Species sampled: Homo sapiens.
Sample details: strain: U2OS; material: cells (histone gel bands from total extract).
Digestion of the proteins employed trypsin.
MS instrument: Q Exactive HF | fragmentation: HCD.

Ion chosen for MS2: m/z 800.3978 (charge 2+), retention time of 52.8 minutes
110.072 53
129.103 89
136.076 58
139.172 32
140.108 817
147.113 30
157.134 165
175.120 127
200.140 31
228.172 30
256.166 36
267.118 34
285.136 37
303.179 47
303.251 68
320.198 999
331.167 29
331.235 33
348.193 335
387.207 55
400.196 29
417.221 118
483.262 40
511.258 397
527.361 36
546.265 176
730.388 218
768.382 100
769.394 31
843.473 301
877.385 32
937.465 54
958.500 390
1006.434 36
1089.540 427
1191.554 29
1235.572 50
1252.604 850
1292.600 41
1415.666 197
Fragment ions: 320.198 -> a2, 1252.604 -> y9, 1089.540 -> y8, 511.258 -> b3, 958.500 -> y7, 348.193 -> b2, 843.473 -> y6, 730.388 -> y5, 1415.666 -> y10, 546.265 -> y4, 157.134 -> a1, 175.120 -> y1, 417.221 -> y3, 136.076 -> immonium Y, 1235.572 -> y9-17, 303.179 -> y2, 483.262 -> a3, 331.167 -> b2-17, 400.196 -> y3-17
Leading candidate: K[Propionyl]YYMDLK[Propionyl]ENQR 85%; alternatively [Propionyl]-KYYMDLK[Propionyl]ENQR 5%
Elemental formula: C71H110N18O22S; Theoretical neutral mass: 1598.7763 Da; Error: +3.0 ppm; Explained intensity: 74%; Cleavages seen: 10 of 10; Source protein: Transcriptional activator protein Pur-alpha (PURA, Q00577); Position in protein: 154-164; Measured neutral mass: 1598.781 Da